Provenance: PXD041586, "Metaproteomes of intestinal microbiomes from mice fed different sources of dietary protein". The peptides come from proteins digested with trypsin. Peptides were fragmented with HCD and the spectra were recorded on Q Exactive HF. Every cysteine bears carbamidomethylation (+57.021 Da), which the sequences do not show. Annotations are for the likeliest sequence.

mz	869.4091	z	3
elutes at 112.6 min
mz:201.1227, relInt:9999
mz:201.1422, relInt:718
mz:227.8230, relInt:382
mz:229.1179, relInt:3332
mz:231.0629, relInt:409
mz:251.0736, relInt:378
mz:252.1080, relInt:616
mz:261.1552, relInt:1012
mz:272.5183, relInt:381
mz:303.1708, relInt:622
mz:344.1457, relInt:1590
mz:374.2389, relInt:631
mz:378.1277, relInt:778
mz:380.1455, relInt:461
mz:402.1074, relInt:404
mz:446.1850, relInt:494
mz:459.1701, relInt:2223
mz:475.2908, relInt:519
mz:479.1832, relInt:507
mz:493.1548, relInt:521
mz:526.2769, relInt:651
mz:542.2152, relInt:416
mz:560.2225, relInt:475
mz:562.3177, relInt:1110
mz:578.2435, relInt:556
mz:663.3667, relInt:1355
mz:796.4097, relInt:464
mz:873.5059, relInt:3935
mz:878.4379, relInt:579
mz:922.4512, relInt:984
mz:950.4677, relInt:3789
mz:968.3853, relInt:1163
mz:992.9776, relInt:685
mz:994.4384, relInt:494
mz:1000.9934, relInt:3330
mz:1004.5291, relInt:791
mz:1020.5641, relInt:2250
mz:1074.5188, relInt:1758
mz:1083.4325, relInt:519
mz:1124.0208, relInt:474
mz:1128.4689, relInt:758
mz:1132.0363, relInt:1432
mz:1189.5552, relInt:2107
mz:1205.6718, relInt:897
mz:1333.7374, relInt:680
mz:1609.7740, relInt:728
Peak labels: 261.1552 [y2 +NK], 374.2389 [y3 +L], 475.2908 [y4 +T], 562.3177 [y5 +S], 663.3667 [y6 +T], 873.5059 [y8 +PL], 1020.5641 [y9 +F], 1205.6718 [y11 +GK], 1333.7374 [y12 +Q], 878.4379 [y15^2+ +FCD], 950.4677 [y17^2+ +GS], 1000.9934 [y18^2+ +T], 1074.5188 [y19^2+ +F], 1132.0363 [y20^2+ +D], 1189.5552 [y21^2+ +D], 229.1179 [b2 +DL], 344.1457 [b3 +D], 459.1701 [b4 +D], 201.1227 [a2], 231.0629 [int. DD], 378.1277 [int. DDF]
Rank 1: DLDDFTGSFCDQGKFPLTSTLNK, probability 0.99
Precursor error: +1.9 ppm | Share of listed intensity explained: 75% | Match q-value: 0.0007 | Source protein: Acidic mammalian chitinase (Chia, Q91XA9) | Observed mass: 2605.205 Da | Peptide ends: one end was not made by the enzyme